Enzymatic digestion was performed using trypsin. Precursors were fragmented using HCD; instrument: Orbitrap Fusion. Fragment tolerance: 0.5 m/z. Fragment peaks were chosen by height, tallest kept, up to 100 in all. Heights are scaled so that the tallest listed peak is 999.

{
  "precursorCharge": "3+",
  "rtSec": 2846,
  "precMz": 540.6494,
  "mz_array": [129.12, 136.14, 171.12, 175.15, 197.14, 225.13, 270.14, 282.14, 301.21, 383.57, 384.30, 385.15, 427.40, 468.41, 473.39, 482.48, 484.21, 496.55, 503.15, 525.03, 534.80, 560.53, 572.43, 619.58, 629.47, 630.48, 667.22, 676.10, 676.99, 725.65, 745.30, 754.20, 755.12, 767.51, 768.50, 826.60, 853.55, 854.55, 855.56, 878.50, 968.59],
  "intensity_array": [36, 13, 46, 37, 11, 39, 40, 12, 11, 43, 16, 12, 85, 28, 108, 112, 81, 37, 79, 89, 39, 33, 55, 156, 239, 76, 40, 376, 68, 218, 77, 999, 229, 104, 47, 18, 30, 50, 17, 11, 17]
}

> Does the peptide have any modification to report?
Negative.

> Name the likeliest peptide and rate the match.
IGVILRDSHGVAQVR - confident, 99%

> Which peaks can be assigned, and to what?
171.12 -> b2; 175.15 -> y1; 270.14 -> b3; 427.40 -> y8 2+; 468.41 -> a5; 473.39 -> y4; 484.21 -> y13 3+; 503.15 -> y14 3+; 525.03 -> b10 2+; 534.80 -> precursor-H2O 3+; 572.43 -> y5; 619.58 -> y11 2+; 629.47 -> y6; 630.48 -> y6 13C; 676.10 -> y12 2+; 725.65 -> y13 2+; 754.20 -> y14 2+; 767.51 -> b7; 768.50 -> b7 13C; 853.55 -> y8; 854.55 -> b8; 855.56 -> b8 13C; 968.59 -> y9